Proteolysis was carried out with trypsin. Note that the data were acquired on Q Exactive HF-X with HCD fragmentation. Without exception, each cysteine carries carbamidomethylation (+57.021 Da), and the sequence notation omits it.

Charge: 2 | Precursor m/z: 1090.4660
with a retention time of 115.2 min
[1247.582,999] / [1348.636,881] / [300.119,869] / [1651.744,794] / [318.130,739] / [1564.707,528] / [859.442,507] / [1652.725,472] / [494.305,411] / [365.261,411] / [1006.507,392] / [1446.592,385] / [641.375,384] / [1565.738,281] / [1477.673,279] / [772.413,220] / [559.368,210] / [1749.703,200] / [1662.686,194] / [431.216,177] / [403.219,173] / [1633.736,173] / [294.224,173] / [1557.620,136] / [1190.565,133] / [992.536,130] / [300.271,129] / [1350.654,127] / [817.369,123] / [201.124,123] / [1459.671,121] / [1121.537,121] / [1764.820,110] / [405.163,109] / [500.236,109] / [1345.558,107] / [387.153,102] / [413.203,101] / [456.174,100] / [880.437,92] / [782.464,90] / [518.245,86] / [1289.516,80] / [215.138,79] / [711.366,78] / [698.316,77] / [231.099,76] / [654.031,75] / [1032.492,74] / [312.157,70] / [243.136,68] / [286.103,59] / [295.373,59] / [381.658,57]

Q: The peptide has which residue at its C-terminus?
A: R, that is, arginine.

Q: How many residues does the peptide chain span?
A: It contains 19 residues.

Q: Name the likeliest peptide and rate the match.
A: STEISSETGS[Phospho]DFSMFEALR[Label:13C(6)] (confident, 99%)

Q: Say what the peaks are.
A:
y2 294.224
y3 365.261
y4 494.305
y5 641.375
y6 772.413
y7 859.442
y8 1006.507
y9 1121.537
y11 1345.558
y12 1446.592
y14 1662.686
y15 1749.703
b3 318.130
b4 431.216
b5 518.245
y10-H3PO4 1190.565
y11-H3PO4 1247.582
y12-H3PO4 1348.636
y13-H3PO4 1477.673
y13-H2O 1557.620
y14-H3PO4 1564.707
y15-H3PO4 1651.744
y16-H3PO4 1764.820
b3-H2O 300.119
b4-H2O 413.203
b5-H2O 500.236
b8-H2O 817.369
a4 403.219
IS internal 201.124
EI-CO internal 215.138
TE internal 231.099
EI internal 243.136
SSET internal 405.163

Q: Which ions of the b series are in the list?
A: b3, b4 and b5.

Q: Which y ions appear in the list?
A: y2, y3, y4, y5, y6, y7, y8, y9, y11, y12, y14 and y15.